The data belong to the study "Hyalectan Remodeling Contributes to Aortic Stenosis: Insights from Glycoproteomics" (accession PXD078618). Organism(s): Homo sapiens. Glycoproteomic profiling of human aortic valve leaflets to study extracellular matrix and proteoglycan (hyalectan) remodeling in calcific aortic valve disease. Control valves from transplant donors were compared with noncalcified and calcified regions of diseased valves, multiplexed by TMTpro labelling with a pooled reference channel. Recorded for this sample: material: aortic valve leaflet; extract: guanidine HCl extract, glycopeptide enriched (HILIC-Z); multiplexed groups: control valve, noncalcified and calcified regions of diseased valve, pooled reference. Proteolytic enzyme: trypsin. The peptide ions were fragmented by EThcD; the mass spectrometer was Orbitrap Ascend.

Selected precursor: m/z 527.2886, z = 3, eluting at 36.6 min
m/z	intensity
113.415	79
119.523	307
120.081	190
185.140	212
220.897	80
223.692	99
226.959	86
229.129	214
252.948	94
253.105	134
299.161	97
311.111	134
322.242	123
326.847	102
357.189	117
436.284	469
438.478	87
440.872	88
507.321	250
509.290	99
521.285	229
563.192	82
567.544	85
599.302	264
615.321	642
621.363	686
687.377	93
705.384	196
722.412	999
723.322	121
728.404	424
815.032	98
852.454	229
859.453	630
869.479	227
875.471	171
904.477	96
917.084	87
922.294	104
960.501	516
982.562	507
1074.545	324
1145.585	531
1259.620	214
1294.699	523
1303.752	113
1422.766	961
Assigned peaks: 615.321: y(5), 728.404: y(6) +I, 875.471: y(7) +F, 599.302: z(5), 859.453: z(7) +FI, 960.501: z(8) +T, 1074.545: z(9) +N, 1145.585: z(10) +A, 705.384: b(4), 852.454: b(5) +F, 436.284: c(1) +[TMTpro]-N, 507.321: c(2) +A, 621.363: c(3) +N, 722.412: c(4) +T, 869.479: c(5) +F, 982.562: c(6) +I, 1294.699: c(9) +SPQ, 1422.766: c(10) +Q, 299.161: y(5)-H2O 2+, 687.377: b(4)-H2O, 521.285: precursor-H2O 3+, 120.081: immonium F
What it could be: {"[TMTpro]-NANTFISPQQR": "99%"}
PTMs: a TMTpro tag on the N-terminus | Elemental formula: C62[13C]7H111N19[15N]2O21 | Monoisotopic mass: 1578.8439 Da | Precursor error: +0.0 ppm | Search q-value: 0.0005 | Species: Homo sapiens | Order taken from the database: S7-Q9